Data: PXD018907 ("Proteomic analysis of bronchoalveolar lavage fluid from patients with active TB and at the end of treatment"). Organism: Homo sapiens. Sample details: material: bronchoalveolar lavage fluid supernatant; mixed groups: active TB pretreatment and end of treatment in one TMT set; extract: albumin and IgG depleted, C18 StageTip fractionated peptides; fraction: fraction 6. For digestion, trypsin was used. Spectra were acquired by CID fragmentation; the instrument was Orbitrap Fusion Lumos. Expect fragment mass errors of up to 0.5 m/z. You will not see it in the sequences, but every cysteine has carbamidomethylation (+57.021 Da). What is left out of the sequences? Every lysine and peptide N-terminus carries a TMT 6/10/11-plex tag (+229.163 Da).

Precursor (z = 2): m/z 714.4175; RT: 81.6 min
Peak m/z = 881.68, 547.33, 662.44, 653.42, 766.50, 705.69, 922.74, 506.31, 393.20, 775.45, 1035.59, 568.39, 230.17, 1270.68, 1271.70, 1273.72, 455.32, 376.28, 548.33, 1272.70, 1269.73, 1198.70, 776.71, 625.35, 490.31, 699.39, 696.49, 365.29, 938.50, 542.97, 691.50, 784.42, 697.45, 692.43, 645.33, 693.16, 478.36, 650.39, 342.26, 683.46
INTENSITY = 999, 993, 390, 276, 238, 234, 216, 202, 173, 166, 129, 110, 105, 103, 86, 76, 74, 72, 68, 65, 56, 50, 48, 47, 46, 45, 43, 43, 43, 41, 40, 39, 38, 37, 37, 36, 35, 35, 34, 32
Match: YLFLN[Deamidated]GNK (confidence 0.99)
Modified residues: deamidation on N5
Mass error: -1.5 ppm
Intensity explained: 75%
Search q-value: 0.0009
Protein match: Leucine-rich alpha-2-glycoprotein (LRG1, P02750)
Measured neutral mass: 1426.820 Da
Order not shown by the fragments: none
Assigned peaks: a(1) 365.29, y(1) 376.28, b(1) 393.20, a(2) 478.36, y(2) 490.31, b(2) 506.31, y(3) 547.33, y(3) 13C 548.33, a(3) 625.35, y(4)-NH3 645.33, b(3) 653.42, y(4) 662.44, precursor-H2O^2 705.69, b(4) 766.50, y(5) 775.45, b(5) 881.68, b(6) 938.50, y(7) 1035.59